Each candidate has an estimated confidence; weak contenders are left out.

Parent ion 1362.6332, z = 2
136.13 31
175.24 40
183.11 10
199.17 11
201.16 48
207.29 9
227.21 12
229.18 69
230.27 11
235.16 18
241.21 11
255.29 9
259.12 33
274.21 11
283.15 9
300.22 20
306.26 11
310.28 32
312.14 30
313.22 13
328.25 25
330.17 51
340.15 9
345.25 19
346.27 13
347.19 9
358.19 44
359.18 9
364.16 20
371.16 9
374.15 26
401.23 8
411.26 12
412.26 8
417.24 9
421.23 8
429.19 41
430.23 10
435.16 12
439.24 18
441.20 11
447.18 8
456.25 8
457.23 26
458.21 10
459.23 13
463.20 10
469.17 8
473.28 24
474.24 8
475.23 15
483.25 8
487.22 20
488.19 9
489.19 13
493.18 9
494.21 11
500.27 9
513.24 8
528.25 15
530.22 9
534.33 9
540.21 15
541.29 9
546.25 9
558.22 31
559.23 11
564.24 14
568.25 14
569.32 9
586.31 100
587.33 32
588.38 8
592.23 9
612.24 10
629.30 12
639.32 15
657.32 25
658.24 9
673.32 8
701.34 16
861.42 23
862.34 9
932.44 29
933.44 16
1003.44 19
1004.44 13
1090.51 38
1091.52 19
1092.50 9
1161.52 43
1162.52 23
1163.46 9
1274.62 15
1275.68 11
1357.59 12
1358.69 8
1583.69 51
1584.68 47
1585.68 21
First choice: EVVEEAYAADPEM[Oxidation]IASAAC[Carbamidomethyl]DIQAVR
Certainty: very high, 98%
Formula: C114H182N30O43S2 | Theoretical neutral mass: 2723.2418 Da | Error: +3.7 ppm | Intensity explained: 50% | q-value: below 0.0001 | From protein: Serine acetyltransferase (cysE, P0A9D6) | Residues: 65-89 | Protein's organism: Escherichia coli | Observed mass: 2723.252 Da
Annotated peaks: 136.13 = imm Y; 175.24 = y1; 201.16 = a2; 229.18 = b2; 274.21 = y2; 300.22 = a3; 310.28 = b3-H2O; 328.25 = b3; 345.25 = y3; 429.19 = a4; 439.24 = b4-H2O; 456.25 = y4-NH3; 457.23 = b4; 458.21 = b4 M+1; 473.28 = y4; 474.24 = y4 M+1; 558.22 = a5; 568.25 = b5-H2O; 586.31 = b5 or y5; 629.30 = a6; 639.32 = b6-H2O; 657.32 = b6; 658.24 = b6 M+1; 701.34 = y6; 861.42 = y7; 862.34 = y7 M+1; 932.44 = y8; 933.44 = y8 M+1; 1003.44 = y9; 1004.44 = y9 M+1; 1090.51 = y10; 1091.52 = y10 M+1; 1161.52 = y11; 1162.52 = y11 M+1; 1274.62 = y12; 1275.68 = y12 M+1

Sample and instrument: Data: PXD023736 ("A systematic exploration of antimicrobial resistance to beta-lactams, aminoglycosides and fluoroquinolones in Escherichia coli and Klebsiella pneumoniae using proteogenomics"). In terms of species, the sample is from Escherichia coli. The sample: material: cell pellet; medium: Mueller-Hinton II broth; time: overnight culture. For digestion, trypsin was used. Acquisition: HCD on Orbitrap Fusion Lumos. Fragment masses are of low resolution, good to about 0.5 m/z.